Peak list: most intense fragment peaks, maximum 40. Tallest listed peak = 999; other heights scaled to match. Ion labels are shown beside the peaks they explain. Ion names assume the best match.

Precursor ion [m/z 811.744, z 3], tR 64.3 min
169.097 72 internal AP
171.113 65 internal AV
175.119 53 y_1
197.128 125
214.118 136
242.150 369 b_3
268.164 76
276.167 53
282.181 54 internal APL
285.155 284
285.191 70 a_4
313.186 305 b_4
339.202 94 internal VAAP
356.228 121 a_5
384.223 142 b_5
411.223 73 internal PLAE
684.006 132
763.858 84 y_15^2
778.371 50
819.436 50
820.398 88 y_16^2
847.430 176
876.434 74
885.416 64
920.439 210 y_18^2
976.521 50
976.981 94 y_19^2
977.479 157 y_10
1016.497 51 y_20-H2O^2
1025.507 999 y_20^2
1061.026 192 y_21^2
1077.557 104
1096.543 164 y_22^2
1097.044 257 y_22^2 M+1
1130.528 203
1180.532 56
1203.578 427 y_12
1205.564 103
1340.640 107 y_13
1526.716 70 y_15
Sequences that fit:
* AAVAAPLAELGEHPEGGSVQVMSGR [good, 90%]
Mods: none
Elemental formula: C103H169N31O35S
Backbone bonds with an ion: 11 of 24
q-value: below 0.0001
From protein: DNA topoisomerase 1 (topA, A1AZS7)
Protein positions: 756-780
Species: Paracoccus denitrificans
Neutral mass: 2432.210 Da
Order not shown by the fragments: A1-V3, A8-E9, G11-E12, P14-E15, G16-G24

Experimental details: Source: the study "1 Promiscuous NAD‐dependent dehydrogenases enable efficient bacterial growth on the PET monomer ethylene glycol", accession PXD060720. The sample originates from Paracoccus denitrificans SD1. Experimental condition: material: cells. Enzyme used for proteolysis: trypsin. Data were collected with HCD fragmentation on Orbitrap Exploris 480.